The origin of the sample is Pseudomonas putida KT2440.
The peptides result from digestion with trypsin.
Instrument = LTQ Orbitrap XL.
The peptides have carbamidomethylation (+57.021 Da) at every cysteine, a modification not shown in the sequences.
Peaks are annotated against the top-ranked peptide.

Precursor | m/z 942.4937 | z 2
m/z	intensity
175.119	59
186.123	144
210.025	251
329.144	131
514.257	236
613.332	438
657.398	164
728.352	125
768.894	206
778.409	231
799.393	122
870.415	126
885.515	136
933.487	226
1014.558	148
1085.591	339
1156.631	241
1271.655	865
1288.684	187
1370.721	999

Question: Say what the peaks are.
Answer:
ion	m/z
y1	175.12
y6	657.40
y8	885.52
y9	1014.56
y10	1085.59
y11	1156.63
y12	1271.66
y13	1370.72
b4	329.14
b6	514.26
b7	613.33
b8	728.35
b9	799.39
b10	870.42
p-H2O++	933.49
int GK	186.12

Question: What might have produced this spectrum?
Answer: AGAEGKVDAAEVEGLIQAR, firm, 99%

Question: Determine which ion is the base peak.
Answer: Ion y13 is the peak at m/z 1370.721: the last 13 residues (VDAAEVEGLIQAR), charge 1+.

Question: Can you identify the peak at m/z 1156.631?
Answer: The m/z 1156.631 peak is y11, meaning the last 11 residues (AAEVEGLIQAR), charge 1+.